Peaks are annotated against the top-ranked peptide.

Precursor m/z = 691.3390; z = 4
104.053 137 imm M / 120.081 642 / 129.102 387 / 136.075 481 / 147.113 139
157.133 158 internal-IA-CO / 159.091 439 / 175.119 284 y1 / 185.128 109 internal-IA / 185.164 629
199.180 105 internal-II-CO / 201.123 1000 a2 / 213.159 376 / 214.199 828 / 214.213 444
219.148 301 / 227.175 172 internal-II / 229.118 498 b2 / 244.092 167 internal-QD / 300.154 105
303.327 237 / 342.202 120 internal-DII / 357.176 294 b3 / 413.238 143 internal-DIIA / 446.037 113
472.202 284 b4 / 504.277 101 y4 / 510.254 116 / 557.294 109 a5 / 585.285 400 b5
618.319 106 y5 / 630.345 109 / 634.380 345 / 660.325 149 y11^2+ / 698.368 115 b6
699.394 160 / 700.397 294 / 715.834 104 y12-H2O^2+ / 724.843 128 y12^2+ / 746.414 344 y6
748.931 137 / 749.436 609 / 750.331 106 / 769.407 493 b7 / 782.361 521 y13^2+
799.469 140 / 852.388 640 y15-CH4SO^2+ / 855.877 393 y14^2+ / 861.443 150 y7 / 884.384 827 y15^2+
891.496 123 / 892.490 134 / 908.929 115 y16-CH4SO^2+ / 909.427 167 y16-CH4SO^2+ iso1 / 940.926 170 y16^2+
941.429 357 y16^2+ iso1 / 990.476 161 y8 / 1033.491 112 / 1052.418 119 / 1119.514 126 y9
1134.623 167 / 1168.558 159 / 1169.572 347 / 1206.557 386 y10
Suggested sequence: DLQDIIAILGM[Oxidation]DELSEEDKNTVER
Chance of being right: 0.99
Elemental formula: C115H192N30O46S
Theoretical neutral mass: 2761.3328 Da
Precursor error: -2.1 ppm
Share of listed intensity explained: 53%
Bonds covered: 20 of 23
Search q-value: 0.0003
Measured neutral mass: 2761.327 Da
Residues whose order the peaks leave open: D1-L2, T21-E23

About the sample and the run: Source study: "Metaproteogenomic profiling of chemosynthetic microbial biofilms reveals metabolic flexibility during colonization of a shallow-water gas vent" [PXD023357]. Metaproteogenomic study of filamentous chemosynthetic microbial biofilms at a shallow-water CO2/H2S gas vent, comparing a young biofilm (grown 4 days on glass slides) with an established filament community on rocks. One sample of each stage was analysed by label-free metaproteomics, with metagenomes used for protein identification. Experimental condition: organism: microbial mat metagenome (Epsilon- and Gammaproteobacteria); material: filamentous microbial biofilm; setting: shallow-water marine gas vent, about 3 m depth; extract: total protein, Laemmli buffer and urea, in-gel trypsin digest; method: label-free nanoLC-MS/MS, C18, Q Exactive HF, data-dependent acquisition. Cleavage enzyme: trypsin.